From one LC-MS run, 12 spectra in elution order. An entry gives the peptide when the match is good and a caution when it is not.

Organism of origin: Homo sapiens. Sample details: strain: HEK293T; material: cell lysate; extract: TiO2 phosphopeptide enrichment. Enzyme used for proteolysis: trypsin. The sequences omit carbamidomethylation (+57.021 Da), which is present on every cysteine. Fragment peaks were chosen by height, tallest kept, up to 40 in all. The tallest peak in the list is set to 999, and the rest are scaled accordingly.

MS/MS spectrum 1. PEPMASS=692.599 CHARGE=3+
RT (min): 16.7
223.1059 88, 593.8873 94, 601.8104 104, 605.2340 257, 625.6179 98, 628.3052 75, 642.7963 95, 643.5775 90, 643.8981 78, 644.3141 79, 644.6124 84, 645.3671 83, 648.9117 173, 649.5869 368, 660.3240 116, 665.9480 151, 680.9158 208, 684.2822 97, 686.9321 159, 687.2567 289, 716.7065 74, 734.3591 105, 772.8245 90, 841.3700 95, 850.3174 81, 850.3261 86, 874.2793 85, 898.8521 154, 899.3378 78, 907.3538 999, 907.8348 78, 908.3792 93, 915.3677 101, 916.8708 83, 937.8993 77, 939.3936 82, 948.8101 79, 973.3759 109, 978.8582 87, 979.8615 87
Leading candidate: MMNGGHY(ph)TY(ph)SENRVEK
Confidence in the match: 35%
Other candidates: MMNGGHY(ph)TYS(ph)ENRVEK (prob. 10%); MMNGGHYTY(ph)S(ph)ENRVEK (prob. 10%); another sequence or form (prob. 45%)
Localization is not certain.
Fragment ions (first sequence): 605.2340 is y14^3; 645.3671 is y5; 648.9117 is y15^3; 686.9321 is precursor-17^3; 850.3261 is y13^2; 898.8521 is y14-17^2; 907.3538 is y14^2

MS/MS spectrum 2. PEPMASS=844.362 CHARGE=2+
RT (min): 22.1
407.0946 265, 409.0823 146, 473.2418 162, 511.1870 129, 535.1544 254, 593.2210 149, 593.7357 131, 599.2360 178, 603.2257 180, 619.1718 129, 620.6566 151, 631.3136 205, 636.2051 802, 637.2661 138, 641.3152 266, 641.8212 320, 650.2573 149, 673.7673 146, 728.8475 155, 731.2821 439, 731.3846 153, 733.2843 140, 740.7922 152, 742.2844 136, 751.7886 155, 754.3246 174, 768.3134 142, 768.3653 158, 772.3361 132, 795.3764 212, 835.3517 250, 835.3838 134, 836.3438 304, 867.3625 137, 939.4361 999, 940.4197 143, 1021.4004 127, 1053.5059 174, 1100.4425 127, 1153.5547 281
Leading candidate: YY(ph)QTIGNHASYYK
Confidence in the match: 65%
Other candidates: Y(ph)YQTIGNHASYYK (prob. 35%)
Localization is not certain.
Taxon: Homo sapiens
Fragment ions (first sequence): 407.0946 is b2; 473.2418 is y3; 535.1544 is b3; 599.2360 is b10-18^2; 619.1718 is b4-17; 631.3136 is y5; 636.2051 is b4; 641.3152 is y11^2; 641.8212 is y11^2+i; 731.2821 is b5-18; 754.3246 is y12-17^2; 768.3653 is y6; 795.3764 is precursor-98^2; 835.3517 is precursor-18^2; 939.4361 is y8; 1153.5547 is y10

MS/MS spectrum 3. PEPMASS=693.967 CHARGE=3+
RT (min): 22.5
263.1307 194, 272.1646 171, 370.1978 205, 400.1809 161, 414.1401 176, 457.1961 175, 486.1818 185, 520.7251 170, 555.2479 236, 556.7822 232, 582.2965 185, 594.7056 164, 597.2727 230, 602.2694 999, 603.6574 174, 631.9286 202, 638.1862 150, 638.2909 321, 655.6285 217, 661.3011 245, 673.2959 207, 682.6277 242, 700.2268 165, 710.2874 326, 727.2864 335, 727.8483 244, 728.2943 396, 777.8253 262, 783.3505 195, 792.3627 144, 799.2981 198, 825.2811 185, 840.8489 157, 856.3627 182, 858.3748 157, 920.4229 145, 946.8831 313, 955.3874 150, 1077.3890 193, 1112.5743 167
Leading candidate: AVDNQVY(ph)VATAS(ph)PARDDK
Confidence in the match: 80%
Other candidates: AVDNQVY(ph)VAT(ph)ASPARDDK (prob. 5%); another sequence or form (prob. 15%)
Localization is not certain.
Taxon: Homo sapiens
Fragment ions (first sequence): 400.1809 is b4; 414.1401 is internal Y(ph)VA; 520.7251 is y9^2; 555.2479 is internal PARDD; 556.7822 is y11-98^2; 661.3011 is precursor-98^3; 727.2864 is y12^2; 840.8489 is y14^2; 946.8831 is y16-17^2; 955.3874 is y16^2; 1112.5743 is y11-98

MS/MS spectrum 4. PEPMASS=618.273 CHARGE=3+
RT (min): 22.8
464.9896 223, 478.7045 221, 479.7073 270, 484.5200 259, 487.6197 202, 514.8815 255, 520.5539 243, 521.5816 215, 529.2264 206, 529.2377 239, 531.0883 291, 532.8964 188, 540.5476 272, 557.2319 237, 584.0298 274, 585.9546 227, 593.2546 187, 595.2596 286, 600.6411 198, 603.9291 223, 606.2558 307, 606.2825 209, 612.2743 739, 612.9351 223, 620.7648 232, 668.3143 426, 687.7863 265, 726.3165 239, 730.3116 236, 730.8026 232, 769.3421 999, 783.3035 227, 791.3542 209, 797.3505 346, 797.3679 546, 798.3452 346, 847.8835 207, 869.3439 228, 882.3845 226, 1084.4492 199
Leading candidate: ASVHCLETGEY(ph)THIR
Confidence in the match: 90%
Taxon: Homo sapiens
Fragment ions: 593.2546 is y9^2; 612.2743 is precursor-18^3; 668.3143 is b6; 769.3421 is y5; 783.3035 is b13^2; 797.3679 is b7; 798.3452 is y12^2; 847.8835 is y13^2; 882.3845 is y14-18^2

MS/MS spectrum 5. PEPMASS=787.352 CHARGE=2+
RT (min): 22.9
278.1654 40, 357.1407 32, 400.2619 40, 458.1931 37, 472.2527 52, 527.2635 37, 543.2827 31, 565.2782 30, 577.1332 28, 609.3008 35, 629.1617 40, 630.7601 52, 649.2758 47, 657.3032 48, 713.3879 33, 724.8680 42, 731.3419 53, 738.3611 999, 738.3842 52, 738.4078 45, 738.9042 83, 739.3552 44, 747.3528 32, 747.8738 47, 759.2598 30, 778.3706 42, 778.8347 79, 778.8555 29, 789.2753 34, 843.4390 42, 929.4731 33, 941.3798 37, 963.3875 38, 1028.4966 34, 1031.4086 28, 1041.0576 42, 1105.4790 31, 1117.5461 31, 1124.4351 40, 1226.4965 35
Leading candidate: LRSDAGLESDT(ph)AMK
Confidence in the match: 70%
Other candidates: LRSDAGLES(ph)DTAMK (prob. 20%)
Localization is not certain.
Taxon: Homo sapiens
Fragment ions (first sequence): 472.2527 is b4; 543.2827 is b5; 713.3879 is b7; 738.3611 is precursor-98^2; 778.8347 is precursor-17^2; 929.4731 is b9; 1031.4086 is y9

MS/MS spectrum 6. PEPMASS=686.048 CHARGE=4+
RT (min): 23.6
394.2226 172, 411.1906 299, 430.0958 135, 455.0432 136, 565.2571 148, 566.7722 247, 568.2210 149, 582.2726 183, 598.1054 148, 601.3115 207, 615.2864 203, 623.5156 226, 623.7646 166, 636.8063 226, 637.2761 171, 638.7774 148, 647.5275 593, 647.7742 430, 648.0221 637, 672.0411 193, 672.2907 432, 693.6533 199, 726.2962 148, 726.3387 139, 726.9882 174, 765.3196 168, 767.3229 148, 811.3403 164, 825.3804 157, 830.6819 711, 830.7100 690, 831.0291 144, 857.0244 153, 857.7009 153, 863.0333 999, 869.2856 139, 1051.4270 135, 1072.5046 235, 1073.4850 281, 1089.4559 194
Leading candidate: GPPPTDPYGRPPPY(ph)DRGDY(ph)GPPGR
Confidence in the match: 50%
Other candidates: GPPPTDPY(ph)GRPPPYDRGDY(ph)GPPGR (prob. 35%); another sequence or form (prob. 15%)
Localization is not certain.
Taxon: Homo sapiens
Fragment ions (first sequence): 411.1906 is internal PPTD; 565.2571 is b6; 615.2864 is b16^3; 647.5275 is y22^4; 647.7742 is y22^4+i; 648.0221 is y22^4+2i; 726.2962 is y6; 825.3804 is b8; 830.6819 is y21^3; 863.0333 is y22^3

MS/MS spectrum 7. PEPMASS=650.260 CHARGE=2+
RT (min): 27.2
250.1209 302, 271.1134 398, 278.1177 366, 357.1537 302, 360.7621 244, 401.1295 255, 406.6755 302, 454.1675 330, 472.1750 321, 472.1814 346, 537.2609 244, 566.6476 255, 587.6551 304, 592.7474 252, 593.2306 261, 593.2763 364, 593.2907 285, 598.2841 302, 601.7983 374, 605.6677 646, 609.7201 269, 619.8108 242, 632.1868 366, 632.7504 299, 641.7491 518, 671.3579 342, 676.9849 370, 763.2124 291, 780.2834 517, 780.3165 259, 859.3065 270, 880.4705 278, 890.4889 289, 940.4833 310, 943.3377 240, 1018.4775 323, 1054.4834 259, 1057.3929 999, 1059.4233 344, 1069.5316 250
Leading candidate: LENYY(ph)MVCK
Confidence in the match: 99%
Taxon: Homo sapiens
Fragment ions: 472.1750 is y6^2; 537.2609 is y4; 641.7491 is precursor-17^2; 780.2834 is y5; 943.3377 is y6; 1057.3929 is y7

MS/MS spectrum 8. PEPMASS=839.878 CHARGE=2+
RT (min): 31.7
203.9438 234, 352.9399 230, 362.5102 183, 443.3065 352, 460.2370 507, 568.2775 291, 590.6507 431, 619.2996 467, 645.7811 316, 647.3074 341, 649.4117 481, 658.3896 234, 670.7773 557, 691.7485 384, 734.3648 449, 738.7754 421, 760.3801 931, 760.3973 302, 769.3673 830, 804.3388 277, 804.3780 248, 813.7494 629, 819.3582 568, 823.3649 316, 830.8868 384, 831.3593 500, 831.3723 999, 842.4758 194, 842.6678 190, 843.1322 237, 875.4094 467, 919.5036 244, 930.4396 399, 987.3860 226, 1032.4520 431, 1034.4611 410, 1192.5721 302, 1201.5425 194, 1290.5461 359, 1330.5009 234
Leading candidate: AAVFEEIDTY(ph)ERR
Confidence in the match: 90%
Taxon: Homo sapiens
Fragment ions: 645.7811 is y9^2; 647.3074 is b6; 760.3801 is b7; 804.3388 is y5; 830.8868 is precursor-18^2; 831.3593 is precursor-17^2; 875.4094 is b8; 1032.4520 is y7; 1290.5461 is y9; 1330.5009 is b11-18

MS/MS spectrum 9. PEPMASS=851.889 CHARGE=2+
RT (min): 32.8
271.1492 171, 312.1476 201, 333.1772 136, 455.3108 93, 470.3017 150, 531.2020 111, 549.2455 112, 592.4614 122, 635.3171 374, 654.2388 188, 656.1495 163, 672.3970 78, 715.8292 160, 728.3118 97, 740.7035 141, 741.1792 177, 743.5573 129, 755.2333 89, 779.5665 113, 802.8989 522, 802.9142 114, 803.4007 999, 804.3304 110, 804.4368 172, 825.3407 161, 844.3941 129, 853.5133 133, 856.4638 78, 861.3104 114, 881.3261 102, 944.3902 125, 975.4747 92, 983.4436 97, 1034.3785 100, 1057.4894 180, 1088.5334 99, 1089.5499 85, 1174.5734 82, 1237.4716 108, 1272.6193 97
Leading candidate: RSS(ph)GFISELPSEEGK
Confidence in the match: 45%
Other candidates: RS(ph)SGFISELPSEEGK (prob. 40%)
Localization is not certain.
Taxon: Homo sapiens
Fragment ions (first sequence): 333.1772 is y3; 549.2455 is y5; 728.3118 is b6; 802.8989 is precursor-98^2; 803.4007 is precursor-98^2+i; 944.3902 is b8; 975.4747 is y9; 1057.4894 is b9; 1088.5334 is y10; 1272.6193 is b12-98

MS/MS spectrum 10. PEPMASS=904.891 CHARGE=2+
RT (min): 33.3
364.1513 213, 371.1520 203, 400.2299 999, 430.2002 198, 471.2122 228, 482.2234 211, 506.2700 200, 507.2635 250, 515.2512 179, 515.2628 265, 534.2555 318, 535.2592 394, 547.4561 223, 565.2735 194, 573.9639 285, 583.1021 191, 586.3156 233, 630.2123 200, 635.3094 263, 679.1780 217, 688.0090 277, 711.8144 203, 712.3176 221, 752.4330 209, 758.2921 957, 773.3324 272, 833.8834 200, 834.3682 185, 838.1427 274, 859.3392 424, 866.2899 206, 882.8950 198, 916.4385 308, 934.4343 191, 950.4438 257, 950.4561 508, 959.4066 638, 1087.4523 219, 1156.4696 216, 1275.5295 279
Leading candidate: AVTDFTSEVTY(ph)DPAGR
Confidence in the match: 99%
Taxon: Homo sapiens
Fragment ions: 364.1513 is internal TDF; 400.2299 is y4; 515.2628 is y5; 534.2555 is b5; 635.3094 is b6; 711.8144 is y12^2; 712.3176 is y12^2+i; 758.2921 is y6; 859.3392 is y7; 950.4438 is b9; 1087.4523 is y9; 1156.4696 is y10-18; 1275.5295 is y11

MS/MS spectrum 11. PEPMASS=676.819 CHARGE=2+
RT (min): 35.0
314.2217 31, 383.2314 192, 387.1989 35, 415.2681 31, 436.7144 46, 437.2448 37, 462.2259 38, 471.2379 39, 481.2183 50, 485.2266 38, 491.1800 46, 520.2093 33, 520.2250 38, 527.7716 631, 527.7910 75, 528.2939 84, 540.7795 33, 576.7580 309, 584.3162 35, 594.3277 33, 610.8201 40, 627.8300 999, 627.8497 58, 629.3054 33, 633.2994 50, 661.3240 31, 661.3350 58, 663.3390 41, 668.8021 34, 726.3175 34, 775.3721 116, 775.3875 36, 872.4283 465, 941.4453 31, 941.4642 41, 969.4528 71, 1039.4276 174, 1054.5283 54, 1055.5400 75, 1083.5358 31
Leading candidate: SILS(ph)PGGSCGPIK
Confidence in the match: 99%
Taxon: Homo sapiens
Fragment ions: 383.2314 is b4-98; 436.7144 is y9^2; 520.2250 is y10^2; 527.7716 is y11-98^2; 576.7580 is y11^2; 584.3162 is y12-98^2; 594.3277 is b7-98; 627.8300 is precursor-98^2; 633.2994 is y12^2; 661.3350 is y6; 775.3721 is y8; 872.4283 is y9; 941.4453 is y10-98; 1039.4276 is y10; 1054.5283 is y11-98

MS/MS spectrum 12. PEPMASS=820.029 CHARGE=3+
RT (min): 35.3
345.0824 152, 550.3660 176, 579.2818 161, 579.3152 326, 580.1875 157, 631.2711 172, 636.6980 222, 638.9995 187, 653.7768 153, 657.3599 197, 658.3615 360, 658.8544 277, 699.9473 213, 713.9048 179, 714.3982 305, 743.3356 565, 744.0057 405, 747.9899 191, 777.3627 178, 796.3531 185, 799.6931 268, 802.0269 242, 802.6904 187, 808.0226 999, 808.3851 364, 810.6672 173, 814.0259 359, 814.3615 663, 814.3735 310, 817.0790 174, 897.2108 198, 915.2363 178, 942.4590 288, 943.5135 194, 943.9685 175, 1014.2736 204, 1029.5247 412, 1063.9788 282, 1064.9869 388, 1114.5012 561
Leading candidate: ETTY(ph)Y(ph)DVLGVKPNATQEELK
Confidence in the match: 90%
Taxon: Homo sapiens
Fragment ions: 579.3152 is y10^2; 657.3599 is y12^2; 713.9048 is y13^2; 743.3356 is y18^3; 814.0259 is precursor-18^3; 814.3615 is precursor-17^3; 915.2363 is b6-18; 942.4590 is y16^2; 1029.5247 is y9; 1063.9788 is y17^2; 1114.5012 is y18^2